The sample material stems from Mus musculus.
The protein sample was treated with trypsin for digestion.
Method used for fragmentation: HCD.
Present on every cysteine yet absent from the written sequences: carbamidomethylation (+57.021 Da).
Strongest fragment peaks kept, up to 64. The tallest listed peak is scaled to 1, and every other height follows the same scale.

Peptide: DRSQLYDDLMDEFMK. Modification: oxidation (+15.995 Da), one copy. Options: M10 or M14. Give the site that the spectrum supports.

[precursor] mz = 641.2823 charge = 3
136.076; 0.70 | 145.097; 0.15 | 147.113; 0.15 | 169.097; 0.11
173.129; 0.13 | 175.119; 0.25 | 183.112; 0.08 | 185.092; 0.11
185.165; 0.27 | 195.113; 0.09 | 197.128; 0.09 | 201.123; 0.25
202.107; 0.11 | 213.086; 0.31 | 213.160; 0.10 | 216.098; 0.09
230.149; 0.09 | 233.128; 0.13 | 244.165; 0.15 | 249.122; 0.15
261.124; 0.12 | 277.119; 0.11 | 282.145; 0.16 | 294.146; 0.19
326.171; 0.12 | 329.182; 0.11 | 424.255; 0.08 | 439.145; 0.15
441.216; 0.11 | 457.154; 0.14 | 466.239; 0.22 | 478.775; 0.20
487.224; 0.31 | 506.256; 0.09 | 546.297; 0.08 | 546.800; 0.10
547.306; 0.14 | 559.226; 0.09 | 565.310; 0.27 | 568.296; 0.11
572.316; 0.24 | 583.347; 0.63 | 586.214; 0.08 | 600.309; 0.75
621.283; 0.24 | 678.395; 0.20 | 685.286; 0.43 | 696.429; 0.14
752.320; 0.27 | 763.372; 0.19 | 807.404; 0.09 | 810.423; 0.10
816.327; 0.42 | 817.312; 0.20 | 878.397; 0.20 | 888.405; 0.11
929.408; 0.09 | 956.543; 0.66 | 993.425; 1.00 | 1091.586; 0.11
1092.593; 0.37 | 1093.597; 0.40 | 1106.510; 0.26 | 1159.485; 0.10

It sits on M14: DRSQLYDDLMDEFM[+15.9949]K. Looking at y2+ at 294.146, y3+ at 441.216 and y5+ at 685.286, the match is with M14, not with M10.

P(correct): 99%
Annotated peaks:
- 136.08: imm Y
- 147.11: y1+
- 230.15: y2-CH4SO+
- 277.12: y2-NH3+
- 294.15: y2+
- 329.18: int(SQL)
- 441.22: y3+
- 487.22: b4+
- 572.32: a5+
- 600.31: b5+
- 621.28: y5-CH4SO+
- 685.29: y5+
- 763.37: b6+
- 816.33: y6+
- 878.40: b7+
- 929.41: y7+
- 993.43: b8+
- 1106.51: b9+